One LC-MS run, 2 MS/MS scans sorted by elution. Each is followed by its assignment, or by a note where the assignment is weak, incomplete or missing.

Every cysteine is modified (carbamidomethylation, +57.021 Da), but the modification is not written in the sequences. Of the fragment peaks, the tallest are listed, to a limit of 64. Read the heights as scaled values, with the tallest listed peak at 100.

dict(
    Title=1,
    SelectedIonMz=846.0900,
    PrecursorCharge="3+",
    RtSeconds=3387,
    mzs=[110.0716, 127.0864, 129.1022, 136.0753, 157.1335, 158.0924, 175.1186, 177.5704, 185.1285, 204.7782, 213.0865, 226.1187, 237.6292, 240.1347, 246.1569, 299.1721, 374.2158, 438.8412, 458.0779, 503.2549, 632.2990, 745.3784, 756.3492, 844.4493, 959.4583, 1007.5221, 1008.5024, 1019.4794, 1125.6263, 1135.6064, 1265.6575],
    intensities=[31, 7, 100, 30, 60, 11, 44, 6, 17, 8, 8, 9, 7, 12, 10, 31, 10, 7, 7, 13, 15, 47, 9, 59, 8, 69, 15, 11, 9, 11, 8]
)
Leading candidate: AINAKDQTEATQ[+0.9840]EKYVLEEAQR - unlikely; alternatively AINAKDQ[+0.9840]TEATQEKYVLEEAQR - unlikely; alternatively AINAKDQTEATQEKYVLEEAQR selected as M+1 - unlikely; alternatively AIN[+0.9840]AKDQTEATQEKYVLEEAQR - unlikely
Protein: Oxysterol-binding protein-related protein 8 (OSBPL8, Q9BZF1); Protein positions: 693-714
Assignments, assuming the first:
136.0753,Imm-Y
157.1335,a2
158.0924,y1-NH3
175.1186,y1
185.1285,b2
299.1721,b3
374.2158,y3
503.2549,y4
632.2990,y5
745.3784,y6
844.4493,y7
1007.5221,y8
1008.5024,b18-H2O^2+
1135.6064,y9

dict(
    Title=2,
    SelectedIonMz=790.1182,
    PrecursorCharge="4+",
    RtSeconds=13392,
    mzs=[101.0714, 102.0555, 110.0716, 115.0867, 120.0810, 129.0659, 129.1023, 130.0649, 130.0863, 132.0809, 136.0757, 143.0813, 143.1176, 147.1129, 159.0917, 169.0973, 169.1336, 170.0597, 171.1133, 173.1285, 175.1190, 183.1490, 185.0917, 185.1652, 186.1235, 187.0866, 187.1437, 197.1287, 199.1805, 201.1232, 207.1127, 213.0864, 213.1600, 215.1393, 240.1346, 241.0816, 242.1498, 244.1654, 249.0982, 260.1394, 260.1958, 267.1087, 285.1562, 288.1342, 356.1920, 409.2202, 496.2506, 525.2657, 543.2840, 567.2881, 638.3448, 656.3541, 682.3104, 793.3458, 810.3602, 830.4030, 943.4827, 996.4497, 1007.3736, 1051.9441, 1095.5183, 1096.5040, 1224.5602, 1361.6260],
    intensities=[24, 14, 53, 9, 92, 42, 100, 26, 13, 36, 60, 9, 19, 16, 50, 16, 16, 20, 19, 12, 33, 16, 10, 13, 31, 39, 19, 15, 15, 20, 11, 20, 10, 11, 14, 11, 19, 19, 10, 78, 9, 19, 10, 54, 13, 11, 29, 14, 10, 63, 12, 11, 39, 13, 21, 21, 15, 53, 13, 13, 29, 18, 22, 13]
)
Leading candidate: TWEEGKVLIFDDSFEHEVWQDASSFR - confident
Modifications: none; Chemical formula: C144H201N35O46; Calculated mass: 3156.4465 Da; Bond coverage: 12 of 25; Protein: Aspartyl/asparaginyl beta-hydroxylase (ASPH, Q12797); Protein positions: 710-735
Assignments:
101.0714,Imm-Q
102.0555,Imm-E
110.0716,Imm-H
120.0810,Imm-F
159.0917,Imm-W
175.1190,y1
185.1652,int(VL-CO)
186.1235,int(GK)
213.1600,int(VL)
249.0982,int(EH-H2O)
260.1394,a2
267.1087,int(EH)
288.1342,b2
409.2202,y3
496.2506,y4
567.2881,y5
682.3104,y6
793.3458,y7-NH3
830.4030,b7
943.4827,b8
996.4497,y8
1095.5183,y9
1224.5602,y10
1361.6260,y11

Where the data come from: Sample organism: Homo sapiens. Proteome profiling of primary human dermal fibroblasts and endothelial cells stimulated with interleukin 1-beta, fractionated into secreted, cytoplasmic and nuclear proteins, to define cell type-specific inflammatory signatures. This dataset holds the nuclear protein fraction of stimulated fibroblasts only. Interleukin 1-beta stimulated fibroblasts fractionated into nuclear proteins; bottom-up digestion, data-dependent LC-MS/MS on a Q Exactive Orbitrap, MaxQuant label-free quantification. Conditions of this sample: material: fibroblast cells; treatment: interleukin 1-beta; extract: nuclear protein fraction; method: data-dependent LC-MS/MS, Q Exactive, label-free. Digested with trypsin. Peptide fragmentation: HCD.